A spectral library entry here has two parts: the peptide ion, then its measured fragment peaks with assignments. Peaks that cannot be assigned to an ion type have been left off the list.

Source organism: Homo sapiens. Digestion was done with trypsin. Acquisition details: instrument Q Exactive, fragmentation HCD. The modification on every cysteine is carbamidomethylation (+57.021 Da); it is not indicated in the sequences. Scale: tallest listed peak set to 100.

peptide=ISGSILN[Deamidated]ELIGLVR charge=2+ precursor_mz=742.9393
145.061	2	internal SG
173.129	19	a2+
175.119	18	y1+
183.114	3	b2-H2O+
199.181	5	internal IL-CO
201.124	18	b2+
214.083	4	internal SGS-H2O
215.140	2	internal EL-CO
227.176	4	internal IL
229.119	3	internal LN[Deamidated]
232.094	9	internal SGS
240.135	17	b3-H2O+
243.135	3	internal EL
258.145	4	b3+
274.189	4	y2+
296.198	4	internal SIL-H2O
314.208	3	internal SIL
317.183	8	a4+
327.167	34	b4-H2O+
345.178	26	b4+
358.162	2	internal LN[Deamidated]E
413.242	2	internal ELIG
430.266	13	a5+
440.254	14	b5-H2O+
444.295	31	y4+
458.262	8	b5+
557.377	23	y5+
670.462	18	y6+
799.505	37	y7+
815.420	4	b8+
914.532	87	y8+
1027.617	100	y9+
1140.699	18	y10+
1227.729	5	y11+
1284.757	27	y12+
1371.780	21	y13+
Conf.: almost certain

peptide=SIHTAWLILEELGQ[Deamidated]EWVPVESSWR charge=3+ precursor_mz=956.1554
159.092	19	imm W
169.134	6	internal VP-CO
175.120	6	y1+
187.072	4	internal GQ[Deamidated]
197.129	4	internal VP
201.124	3	b2+
227.176	3	internal LI
241.082	1	internal EE-H2O
243.134	7	internal LE
259.093	5	internal EE
316.116	2	internal GQ[Deamidated]E
372.179	5	internal LEE
429.202	1	internal EELG
430.718	7	y7++
439.233	2	b4+
448.234	2	y3+
485.261	2	internal ILEE
492.259	4	b5-H2O+
510.269	5	b5+
518.305	2	b9++
535.264	12	y4+
647.354	2	b11++
664.304	7	y5+
678.333	3	b6-H2O+
696.347	10	b6+
763.372	4	y6+
791.419	4	b7-H2O+
809.435	17	b7+
843.403	3	y7-NH3+
860.428	100	y7+
904.491	1	b8-H2O+
922.515	15	b8+
945.485	1	b16-H2O++
959.495	22	y8+
1035.596	6	b9+
1052.550	1	b18++
1145.573	17	y9+
1164.655	6	b10+
1274.612	7	y10+
1293.682	11	b11+
1403.661	4	y11+
1406.758	2	b12+
1407.752	2	b12+ 13C
1460.684	9	y12+
1721.877	3	b15+
Conf.: almost certain

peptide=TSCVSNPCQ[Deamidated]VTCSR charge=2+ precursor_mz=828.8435
133.044	23	imm C(cam)
161.092	2	a2+
175.120	4	y1+
189.088	4	b2+
232.112	11	internal CV-CO
248.070	3	internal SC
260.107	5	internal CV
262.151	4	y2+
329.129	4	internal SCV-H2O
331.108	13	b3-H2O+
347.139	5	internal SCV
349.118	11	b3+
387.135	4	internal PCQ[Deamidated]
420.191	3	a4+
422.182	7	y3+
448.187	4	b4+
461.182	2	internal CVSN
486.204	3	internal PCQ[Deamidated]V
504.716	9	y8++
517.206	3	b5-H2O+
523.231	20	y4+
535.223	2	b5+
622.297	12	y5+
751.342	7	y6+
911.371	7	y7+
990.413	2	y8-H2O+
991.393	4	y8-NH3+
1008.426	100	y8+
1105.449	2	y9-NH3+
1122.469	24	y9+
1191.498	3	y10-H2O+
1192.492	3	y10-H2O+ 13C
1209.500	53	y10+
1308.570	11	y11+
1468.608	2	y12+
Conf.: almost certain